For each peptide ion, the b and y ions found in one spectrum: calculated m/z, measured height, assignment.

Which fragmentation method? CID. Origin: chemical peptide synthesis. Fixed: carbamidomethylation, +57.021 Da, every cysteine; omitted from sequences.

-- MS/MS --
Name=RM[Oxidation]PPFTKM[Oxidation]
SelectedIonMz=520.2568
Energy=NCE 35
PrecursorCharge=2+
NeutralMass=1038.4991
mz int label
166.053 0.28 y1
294.148 0.17 y2
304.144 0.22 b2
395.196 0.22 y3
437.734 0.17 b7++
498.249 0.22 b4
645.318 0.44 b5
736.370 0.22 y6
746.365 1.00 b6
874.460 0.72 b7

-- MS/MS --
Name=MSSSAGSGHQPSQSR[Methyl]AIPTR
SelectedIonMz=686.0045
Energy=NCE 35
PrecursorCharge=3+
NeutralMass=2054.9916
mz int label
219.080 0.01 b2
373.219 0.03 y3
407.748 0.01 y7++
464.181 0.03 b5
471.778 0.01 y8++
515.294 0.03 y9++
521.202 0.01 b6
557.341 0.03 y5
563.820 0.58 y10++
608.234 0.01 b7
621.762 0.03 b13++
627.849 0.26 y11++
665.256 0.02 b8
696.379 0.16 y12++
724.889 0.34 y13++
750.336 0.01 b15++
768.406 0.23 y14++
796.916 1.00 y15++
802.315 0.07 b9
832.435 0.42 y16++
842.397 0.03 b17++
875.951 0.20 y17++
919.467 0.26 y18++
930.373 0.14 b10
941.447 0.05 b19++
962.983 0.20 y19++

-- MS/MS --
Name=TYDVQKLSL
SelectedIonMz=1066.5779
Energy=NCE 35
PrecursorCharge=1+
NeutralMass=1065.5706
mz int label
380.145 0.06 b3
460.313 0.08 y4
479.214 0.07 b4
588.372 0.03 y5
607.272 0.13 b5
687.440 0.05 y6
735.367 0.13 b6
802.467 0.05 y7
848.451 1.00 b7
935.483 0.45 b8

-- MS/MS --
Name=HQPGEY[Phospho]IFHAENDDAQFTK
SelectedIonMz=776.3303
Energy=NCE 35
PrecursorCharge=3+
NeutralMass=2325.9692
mz int label
248.160 0.02 y2
266.125 0.07 b2
395.229 0.02 y3
594.325 0.06 y5
595.245 0.06 b9++
630.763 0.03 b10++
638.284 0.03 y11++
695.285 0.04 b11++
709.352 0.04 y6
711.818 0.02 y12++
752.306 0.03 b12++
768.360 0.02 y13++
809.820 0.02 b13++
824.378 0.01 y7
867.333 0.05 b14++
889.875 0.05 y14++
905.355 0.02 b7
938.421 0.03 y8
954.396 0.01 y15++
966.881 0.03 b16++
982.907 0.23 y16++
1031.433 1.00 y17++
1040.415 0.04 b17++
1052.424 0.03 b8
1067.464 0.04 y9
1090.939 0.01 b18++
1138.501 0.06 y10
1275.560 0.02 y11
1422.628 0.01 y12

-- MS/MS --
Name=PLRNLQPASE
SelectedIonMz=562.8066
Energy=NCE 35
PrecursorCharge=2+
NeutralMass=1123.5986
mz int label
235.092 0.09 y2
306.130 0.01 y3
361.719 0.02 b6++
367.245 0.02 b3
403.182 0.68 y4
410.245 0.05 b7++
445.764 0.17 b8++
481.288 0.09 b4
489.280 0.31 b9++
514.280 0.04 y9++
531.241 0.06 y5
594.372 0.07 b5
722.431 1.00 b6
890.521 0.10 b8
914.469 0.02 y8
977.553 0.03 b9